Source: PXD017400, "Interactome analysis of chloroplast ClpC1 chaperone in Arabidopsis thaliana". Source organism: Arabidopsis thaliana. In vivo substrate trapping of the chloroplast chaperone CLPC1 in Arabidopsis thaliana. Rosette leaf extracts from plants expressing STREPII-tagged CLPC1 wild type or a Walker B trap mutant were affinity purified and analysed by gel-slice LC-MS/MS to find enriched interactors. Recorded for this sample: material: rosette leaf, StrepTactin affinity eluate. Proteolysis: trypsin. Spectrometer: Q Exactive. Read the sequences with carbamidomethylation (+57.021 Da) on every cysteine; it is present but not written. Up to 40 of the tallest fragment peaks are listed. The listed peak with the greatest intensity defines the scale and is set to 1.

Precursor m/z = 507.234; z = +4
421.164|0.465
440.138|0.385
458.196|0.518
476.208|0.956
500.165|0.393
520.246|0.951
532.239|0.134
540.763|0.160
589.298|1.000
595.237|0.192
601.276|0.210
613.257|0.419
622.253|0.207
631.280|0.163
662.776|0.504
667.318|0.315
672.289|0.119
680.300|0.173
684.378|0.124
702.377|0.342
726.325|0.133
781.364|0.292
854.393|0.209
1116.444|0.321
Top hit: AHPDVFNMM[+15.9949]LQILEDGR + an aluminium ion in place of three protons (+23.958 Da) (site open) 0.20 / AHPDVFNM[+15.9949]MLQILEDGR with an aluminium ion in place of three protons (+23.958 Da) (unlocalised) 0.20
Peak assignments (first sequence): 500.165 [y4]; 613.257 [y5]; 726.325 [y6]; 854.393 [y7]; 680.300 [y11²⁺]; 520.246 [b5]; 667.318 [b6]; 781.364 [b7]; 595.237 [y5-H2O]